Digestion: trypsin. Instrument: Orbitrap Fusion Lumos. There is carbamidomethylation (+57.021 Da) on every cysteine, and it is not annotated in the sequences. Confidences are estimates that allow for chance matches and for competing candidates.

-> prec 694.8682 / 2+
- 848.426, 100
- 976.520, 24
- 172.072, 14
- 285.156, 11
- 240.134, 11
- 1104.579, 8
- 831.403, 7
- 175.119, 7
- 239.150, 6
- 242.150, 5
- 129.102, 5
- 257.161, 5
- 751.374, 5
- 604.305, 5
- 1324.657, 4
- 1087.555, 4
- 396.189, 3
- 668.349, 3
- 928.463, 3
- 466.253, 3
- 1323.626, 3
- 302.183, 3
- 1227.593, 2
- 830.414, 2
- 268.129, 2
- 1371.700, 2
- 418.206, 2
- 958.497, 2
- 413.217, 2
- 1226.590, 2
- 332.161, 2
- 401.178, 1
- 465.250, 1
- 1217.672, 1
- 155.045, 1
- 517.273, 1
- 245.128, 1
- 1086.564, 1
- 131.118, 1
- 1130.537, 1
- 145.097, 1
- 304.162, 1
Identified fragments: y1 +R 175.119, y2 +E 304.162, y3 +N 418.206, y4 +V 517.273, y5 +S 604.305, y6 +F 751.374, y7 +P 848.426, y8 +K 976.520, y9 +Q 1104.579, y10 +L 1217.672, b2 +GN 172.072, b3 +L 285.156, b4 +Q 413.217, y3-17 401.178, y7-18 830.414, y7-17 831.403, y9-18 1086.564, y9-17 1087.555, b2-17 155.045, b3-17 268.129, b4-17 396.189, a3 257.161, internal LQ 242.150, internal PF 245.128, internal PFS 332.161
Call: GNLQKPFSVNER (prob. 0.99)
Calculated mass: 1387.7208 Da | Precursor mass error: +0.7 ppm | Explained intensity: 80% | Neutral mass: 1387.722 Da | Residues whose order the peaks leave open: G1-N2